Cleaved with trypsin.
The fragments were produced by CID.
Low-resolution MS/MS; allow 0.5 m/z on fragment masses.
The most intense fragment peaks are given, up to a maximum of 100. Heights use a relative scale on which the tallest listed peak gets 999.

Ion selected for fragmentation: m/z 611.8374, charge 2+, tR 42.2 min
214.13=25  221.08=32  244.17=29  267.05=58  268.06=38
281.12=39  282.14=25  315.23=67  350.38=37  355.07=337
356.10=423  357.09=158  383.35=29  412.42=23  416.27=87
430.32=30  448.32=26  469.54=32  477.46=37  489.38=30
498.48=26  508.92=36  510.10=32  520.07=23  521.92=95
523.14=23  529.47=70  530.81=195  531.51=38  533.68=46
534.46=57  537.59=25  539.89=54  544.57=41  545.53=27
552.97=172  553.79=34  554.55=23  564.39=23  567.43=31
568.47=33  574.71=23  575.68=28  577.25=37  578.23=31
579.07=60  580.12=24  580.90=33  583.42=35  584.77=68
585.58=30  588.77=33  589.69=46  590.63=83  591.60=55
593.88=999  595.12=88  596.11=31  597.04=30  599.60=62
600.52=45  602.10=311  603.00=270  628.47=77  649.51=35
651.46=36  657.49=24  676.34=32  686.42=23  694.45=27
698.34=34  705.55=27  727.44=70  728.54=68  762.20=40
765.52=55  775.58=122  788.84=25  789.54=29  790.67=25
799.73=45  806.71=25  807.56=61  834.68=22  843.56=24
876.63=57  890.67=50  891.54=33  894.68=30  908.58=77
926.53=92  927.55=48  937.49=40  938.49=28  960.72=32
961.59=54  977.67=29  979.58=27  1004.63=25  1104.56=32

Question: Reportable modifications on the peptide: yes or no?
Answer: Modifications to report: none.

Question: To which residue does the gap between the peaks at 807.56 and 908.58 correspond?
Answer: Gap of 101.02 observed, consistent with residue mass 101.05 for threonine (T).

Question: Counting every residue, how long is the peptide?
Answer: 12 residues.

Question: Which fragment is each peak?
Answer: y2 (244.17) | y3 (315.23) | y4 (416.27) | b5-H2O (430.32) | b5 (448.32) | y5 (529.47) | y10-H2O++ (530.81) | y6 (628.47) | b7 (694.45) | y7 (775.58) | b8-H2O (789.54) | b8 (807.56) | y8 (876.63) | b9 (908.58) | b10-H2O (961.59) | y9 (977.67) | b10 (979.58)

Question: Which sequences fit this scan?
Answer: GSTTTFVLTAPK [0.99]

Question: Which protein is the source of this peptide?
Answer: Beta-glucosidase (SAMN02745229_00733, A0A1M5U735, Butyrivibrio fibrisolvens), residues 829 to 840.

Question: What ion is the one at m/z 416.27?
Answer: m/z 416.27 is due to y4, that is, the last 4 residues (TAPK), charge 1+.

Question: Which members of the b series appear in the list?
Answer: b5, b7, b8, b9 and b10.